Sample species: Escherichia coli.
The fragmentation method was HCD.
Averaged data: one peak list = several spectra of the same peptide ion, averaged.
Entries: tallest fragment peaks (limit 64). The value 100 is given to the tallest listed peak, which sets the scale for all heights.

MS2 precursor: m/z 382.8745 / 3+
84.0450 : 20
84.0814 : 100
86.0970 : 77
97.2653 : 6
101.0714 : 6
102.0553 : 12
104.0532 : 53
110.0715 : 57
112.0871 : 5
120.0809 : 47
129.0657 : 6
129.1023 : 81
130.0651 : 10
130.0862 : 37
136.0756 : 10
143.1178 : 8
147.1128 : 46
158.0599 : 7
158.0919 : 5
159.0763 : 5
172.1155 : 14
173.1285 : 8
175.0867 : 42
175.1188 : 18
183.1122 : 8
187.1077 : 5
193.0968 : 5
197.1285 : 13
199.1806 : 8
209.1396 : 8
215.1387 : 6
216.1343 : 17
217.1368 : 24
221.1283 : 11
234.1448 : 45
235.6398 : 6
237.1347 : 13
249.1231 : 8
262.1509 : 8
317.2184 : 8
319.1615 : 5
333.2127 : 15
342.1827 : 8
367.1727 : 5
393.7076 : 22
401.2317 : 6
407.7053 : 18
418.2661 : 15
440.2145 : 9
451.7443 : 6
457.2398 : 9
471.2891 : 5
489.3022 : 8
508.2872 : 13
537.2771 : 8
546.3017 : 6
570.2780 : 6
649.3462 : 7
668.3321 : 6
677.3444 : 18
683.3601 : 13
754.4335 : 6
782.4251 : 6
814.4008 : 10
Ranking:
- MIRFEHVSK (confidence 99%)
Modifications: none
Backbone bonds with an ion: 7 of 8
Residues whose order the peaks leave open: F4-E5
Annotated peaks: y1 (147.1128) | y2 (234.1448) | y3 (333.2127) | y4^2 (235.6398) | y7^2 (451.7443) | y8^2 (508.2872) | b3 (401.2317) | b5 (677.3444) | b6 (814.4008) | b6^2 (407.7053) | b7^2 (457.2398) | y1-18 (129.1023) | y1-17 (130.0862) | y2-18 (216.1343) | a2 (217.1368) | a5 (649.3462) | int VS (187.1077) | int HV-28 (209.1396) | int HV (237.1347) | int IRFE (546.3017) | int RFEH (570.2780) | E-18 immonium (84.0450) | K-17 immonium (84.0814) | L/I immonium (86.0970) | E immonium (102.0553) | M immonium (104.0532) | H immonium (110.0715) | R-17 immonium (112.0871) | F immonium (120.0809)